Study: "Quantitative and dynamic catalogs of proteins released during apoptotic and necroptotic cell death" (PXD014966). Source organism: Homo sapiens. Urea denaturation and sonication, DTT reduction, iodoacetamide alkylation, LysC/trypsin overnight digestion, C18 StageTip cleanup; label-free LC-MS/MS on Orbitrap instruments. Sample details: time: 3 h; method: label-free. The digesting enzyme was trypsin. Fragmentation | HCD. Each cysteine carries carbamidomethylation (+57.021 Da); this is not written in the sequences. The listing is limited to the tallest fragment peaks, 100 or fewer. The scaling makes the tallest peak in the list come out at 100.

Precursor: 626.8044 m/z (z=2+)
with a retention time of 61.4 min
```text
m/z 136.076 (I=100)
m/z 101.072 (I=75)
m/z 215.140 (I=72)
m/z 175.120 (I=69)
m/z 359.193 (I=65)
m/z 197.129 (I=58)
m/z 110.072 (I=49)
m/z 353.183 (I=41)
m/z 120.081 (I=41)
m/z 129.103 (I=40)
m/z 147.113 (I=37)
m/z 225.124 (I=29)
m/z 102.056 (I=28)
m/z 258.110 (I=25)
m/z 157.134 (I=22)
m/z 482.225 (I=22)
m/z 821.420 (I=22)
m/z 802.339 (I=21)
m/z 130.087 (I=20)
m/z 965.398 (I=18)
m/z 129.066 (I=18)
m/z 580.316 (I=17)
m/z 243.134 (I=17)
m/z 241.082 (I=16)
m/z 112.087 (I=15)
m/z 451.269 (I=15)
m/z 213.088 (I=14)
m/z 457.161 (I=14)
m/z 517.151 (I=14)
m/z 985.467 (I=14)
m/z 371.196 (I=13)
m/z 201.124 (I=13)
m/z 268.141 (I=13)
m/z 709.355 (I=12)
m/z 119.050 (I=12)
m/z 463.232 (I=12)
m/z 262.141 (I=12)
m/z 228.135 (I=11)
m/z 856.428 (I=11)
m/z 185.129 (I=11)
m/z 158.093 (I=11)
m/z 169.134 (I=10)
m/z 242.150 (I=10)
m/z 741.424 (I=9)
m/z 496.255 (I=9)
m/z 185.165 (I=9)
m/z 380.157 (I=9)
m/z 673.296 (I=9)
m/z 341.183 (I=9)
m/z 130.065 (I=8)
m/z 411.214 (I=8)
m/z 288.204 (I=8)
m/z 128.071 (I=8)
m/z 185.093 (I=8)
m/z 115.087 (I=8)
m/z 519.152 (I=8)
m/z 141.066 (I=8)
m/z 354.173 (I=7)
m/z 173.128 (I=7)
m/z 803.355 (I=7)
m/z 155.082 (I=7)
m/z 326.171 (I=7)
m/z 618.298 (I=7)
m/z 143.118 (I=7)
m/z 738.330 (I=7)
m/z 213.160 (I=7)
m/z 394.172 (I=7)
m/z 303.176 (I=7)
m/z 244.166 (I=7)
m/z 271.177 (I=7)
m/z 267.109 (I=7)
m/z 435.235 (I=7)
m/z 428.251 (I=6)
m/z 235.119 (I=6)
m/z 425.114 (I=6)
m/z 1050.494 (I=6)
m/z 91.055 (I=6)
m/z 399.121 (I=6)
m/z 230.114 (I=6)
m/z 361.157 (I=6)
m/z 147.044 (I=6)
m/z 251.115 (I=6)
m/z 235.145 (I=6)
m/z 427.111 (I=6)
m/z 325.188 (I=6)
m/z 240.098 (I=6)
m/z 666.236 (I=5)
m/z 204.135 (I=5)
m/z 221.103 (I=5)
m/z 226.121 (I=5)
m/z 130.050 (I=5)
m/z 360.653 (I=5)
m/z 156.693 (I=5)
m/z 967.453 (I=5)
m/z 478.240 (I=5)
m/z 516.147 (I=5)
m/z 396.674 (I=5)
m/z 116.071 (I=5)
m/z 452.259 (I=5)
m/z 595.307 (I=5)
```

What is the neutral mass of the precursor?
By the relation M = (m/z − 1.00728) × 2, M is 1251.594 Da.

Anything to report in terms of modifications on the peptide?
Yes. Mods: cyclisation to pyroglutamate on the N-terminus.

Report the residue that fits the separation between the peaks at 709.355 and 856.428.
Gap: 147.073 | Match: phenylalanine (F) | Residue mass: 147.068

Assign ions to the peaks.
y1 +R: 175.120
y2 +I: 288.204
y3 +Y: 451.269
y4 +E: 580.316
y5 +E: 709.355
y6 +F: 856.428
y7 +E: 985.467
b2 +[Gln->pyro-Glu]-QR: 268.141
b5 +EFE: 673.296
b6 +E: 802.339
b7 +Y: 965.398
y1-NH3: 158.093
y2-NH3: 271.177
y7-H2O: 967.453
b2-NH3: 251.115
b3-NH3: 380.157
p-NH3(2+): 618.298
imm. Q: 101.072
imm. E: 102.056
imm. R-NH3: 112.087
imm. F: 120.081
imm. Y: 136.076

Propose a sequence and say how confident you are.
[Gln->pyro-Glu]-QREFEEYIR
Match confidence: confident
Competing matches: -

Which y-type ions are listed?
y1, y2, y3, y4, y5, y6 and y7.

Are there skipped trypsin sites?
The chain stayed uncut after R2, which makes 1.

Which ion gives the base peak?
The annotation at m/z 136.076 is imm. Y, which stands for the immonium ion of tyrosine.

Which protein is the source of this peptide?
Transcription elongation regulator 1 (TCERG1, O14776), residues 1001 to 1009.